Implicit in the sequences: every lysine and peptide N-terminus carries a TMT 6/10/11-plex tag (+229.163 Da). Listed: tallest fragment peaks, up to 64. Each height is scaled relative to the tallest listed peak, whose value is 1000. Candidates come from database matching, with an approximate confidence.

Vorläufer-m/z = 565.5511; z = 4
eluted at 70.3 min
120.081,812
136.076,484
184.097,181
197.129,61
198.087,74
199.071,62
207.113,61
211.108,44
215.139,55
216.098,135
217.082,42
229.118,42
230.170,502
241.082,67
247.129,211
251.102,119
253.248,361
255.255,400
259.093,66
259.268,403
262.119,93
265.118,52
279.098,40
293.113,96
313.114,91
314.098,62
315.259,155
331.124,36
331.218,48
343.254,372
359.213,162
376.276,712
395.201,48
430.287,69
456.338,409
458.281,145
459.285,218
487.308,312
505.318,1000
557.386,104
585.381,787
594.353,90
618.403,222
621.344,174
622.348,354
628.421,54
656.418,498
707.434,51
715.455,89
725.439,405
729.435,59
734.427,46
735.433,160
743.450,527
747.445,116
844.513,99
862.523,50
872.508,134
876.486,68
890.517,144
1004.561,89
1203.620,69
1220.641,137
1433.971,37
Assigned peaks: 376.276 y1 +K | 505.318 y2 +E | 618.403 y3 +I | 747.445 y4 +E | 876.486 y5 +E | 343.254 b1 +I | 456.338 b2 +L | 585.381 b3 +E | 656.418 b4 +A | 743.450 b5 +S | 890.517 b6 +F | 1004.561 b7 +N | 1220.641 b9 +TD | 487.308 y2-H2O | 729.435 y4-H2O | 725.439 b5-H2O | 872.508 b6-H2O | 1203.620 b9-NH3 | 315.259 a1 | 557.386 a3 | 628.421 a4 | 715.455 a5 | 862.523 a6 | 198.087 int(NT-H2O) | 199.071 int(TD-H2O) | 216.098 int(NT) | 217.082 int(TD) | 241.082 int(EE-H2O) | 251.102 int(DY-CO) | 259.093 int(EE) | 262.119 int(FN) | 265.118 int(YE-CO) | 279.098 int(DY) | 293.113 int(YE) | 313.114 int(NTD-H2O) | 331.124 int(NTD) | 120.081 imm F | 136.076 imm Y | 230.170 whole tag
Best match: ILEASFNTDYEEIEK (prob. 99%)
Modifications: only the fixed ones; Molecular formula: C96[13C]8H161N19[15N]2O34; Monoisotopic mass: 2258.1724 Da; Precursor error: +1.3 ppm; Bond coverage: 13 of 14; Stretches of unproven order: T8-D9

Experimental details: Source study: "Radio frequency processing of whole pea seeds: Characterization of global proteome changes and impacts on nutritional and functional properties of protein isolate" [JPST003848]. Biological source: Lathyrus oleraceus subsp. oleraceus. Conditions of this sample: material: seed protein isolate. The protease here was trypsin. Acquired on Q Exactive.